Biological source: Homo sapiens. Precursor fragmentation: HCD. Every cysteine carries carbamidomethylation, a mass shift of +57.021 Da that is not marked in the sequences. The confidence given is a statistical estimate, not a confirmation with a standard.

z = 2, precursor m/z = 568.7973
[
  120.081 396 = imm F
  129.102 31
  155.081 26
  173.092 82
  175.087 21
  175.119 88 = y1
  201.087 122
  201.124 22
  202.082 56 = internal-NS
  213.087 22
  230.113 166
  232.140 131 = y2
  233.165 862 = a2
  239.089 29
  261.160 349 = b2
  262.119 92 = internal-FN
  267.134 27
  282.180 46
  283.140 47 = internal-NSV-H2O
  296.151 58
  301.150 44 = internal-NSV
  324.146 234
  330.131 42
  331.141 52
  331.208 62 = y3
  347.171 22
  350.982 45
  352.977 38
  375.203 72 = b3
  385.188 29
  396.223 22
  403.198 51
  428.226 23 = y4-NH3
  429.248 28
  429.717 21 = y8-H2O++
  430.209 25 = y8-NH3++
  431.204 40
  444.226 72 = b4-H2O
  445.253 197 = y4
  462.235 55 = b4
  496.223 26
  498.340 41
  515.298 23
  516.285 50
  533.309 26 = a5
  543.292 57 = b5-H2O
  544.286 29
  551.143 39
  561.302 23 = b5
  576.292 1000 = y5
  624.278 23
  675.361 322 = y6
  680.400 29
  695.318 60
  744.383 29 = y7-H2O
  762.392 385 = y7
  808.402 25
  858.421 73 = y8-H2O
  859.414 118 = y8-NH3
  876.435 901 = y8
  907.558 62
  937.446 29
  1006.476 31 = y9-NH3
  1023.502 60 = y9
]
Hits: {"LFNSVMNVGR": "99%"}
Modifications: none; Monoisotopic mass: 1135.5808 Da; Error: -0.7 ppm; Intensity explained: 77%; Bond coverage: 9 of 9; Neutral mass: 1135.580 Da; Order not fixed by the main ion series: none